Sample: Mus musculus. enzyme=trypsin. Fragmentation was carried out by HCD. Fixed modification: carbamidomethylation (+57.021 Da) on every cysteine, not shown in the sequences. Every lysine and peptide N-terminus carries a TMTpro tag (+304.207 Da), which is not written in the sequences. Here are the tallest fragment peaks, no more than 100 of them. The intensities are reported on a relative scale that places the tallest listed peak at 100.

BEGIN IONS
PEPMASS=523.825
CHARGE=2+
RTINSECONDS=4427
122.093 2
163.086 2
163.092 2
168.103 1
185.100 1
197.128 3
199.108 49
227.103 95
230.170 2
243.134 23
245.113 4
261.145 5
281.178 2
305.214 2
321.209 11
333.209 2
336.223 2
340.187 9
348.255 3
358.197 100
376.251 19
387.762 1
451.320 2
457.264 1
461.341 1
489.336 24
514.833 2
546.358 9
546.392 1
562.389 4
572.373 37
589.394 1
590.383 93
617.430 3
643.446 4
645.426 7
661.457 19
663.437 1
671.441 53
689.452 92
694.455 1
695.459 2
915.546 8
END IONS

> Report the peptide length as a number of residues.
Its length is 7 residues.

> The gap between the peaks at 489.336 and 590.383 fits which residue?
Here the gap is 101.047, a match for threonine (T) with its residue mass of 101.048.

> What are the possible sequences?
{"ALTVPEL": "very high"}

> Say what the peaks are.
261.145 is y(2); 358.197 is y(3); 457.264 is y(4); 376.251 is b(1); 489.336 is b(2); 590.383 is b(3); 689.452 is b(4); 915.546 is b(6); 243.134 is y(2)-H2O; 340.187 is y(3)-H2O; 572.373 is b(3)-H2O; 671.441 is b(4)-H2O; 348.255 is a(1); 461.341 is a(2); 562.389 is a(3); 661.457 is a(4); 197.128 is internal VP; 199.108 is internal PE-CO; 227.103 is internal PE; 305.214 is whole tag